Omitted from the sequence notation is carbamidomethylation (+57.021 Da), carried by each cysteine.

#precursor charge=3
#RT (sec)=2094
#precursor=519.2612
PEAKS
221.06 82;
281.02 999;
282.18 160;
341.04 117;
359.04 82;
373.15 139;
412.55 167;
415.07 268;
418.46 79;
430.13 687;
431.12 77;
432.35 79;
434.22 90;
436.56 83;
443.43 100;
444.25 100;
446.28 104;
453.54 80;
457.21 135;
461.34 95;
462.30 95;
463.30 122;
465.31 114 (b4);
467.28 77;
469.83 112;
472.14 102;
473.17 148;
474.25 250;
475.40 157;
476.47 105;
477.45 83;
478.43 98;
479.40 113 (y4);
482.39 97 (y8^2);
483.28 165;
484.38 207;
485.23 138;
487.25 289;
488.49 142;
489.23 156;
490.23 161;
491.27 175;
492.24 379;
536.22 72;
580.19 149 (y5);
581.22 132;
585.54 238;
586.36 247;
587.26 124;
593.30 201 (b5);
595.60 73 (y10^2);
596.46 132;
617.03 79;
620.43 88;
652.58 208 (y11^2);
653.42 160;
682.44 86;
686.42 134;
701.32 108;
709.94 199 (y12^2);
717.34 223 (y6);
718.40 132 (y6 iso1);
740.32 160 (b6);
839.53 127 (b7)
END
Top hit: HDIVQFVHTNM(+15.99)AK 0.99
Elemental formula: C68H106N20O20S
Error: +0.3 ppm
Source protein: 60S ribosomal protein L4 (TCDM_04279, V5BH60)
Location: 92-104
Organism: Trypanosoma cruzi
Observed mass: 1554.762 Da
Residues the ladder does not order: N10-K13

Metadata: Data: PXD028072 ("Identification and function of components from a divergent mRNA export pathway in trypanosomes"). Organism of origin: Trypanosoma cruzi Dm28c. Sample conditions: strain: Dm28c; treatment: pull-down bait TcSub2. Digestion: trypsin. Spectra from LTQ Orbitrap XL ETD. Fragments were measured at unit resolution, so match them within 0.5 m/z.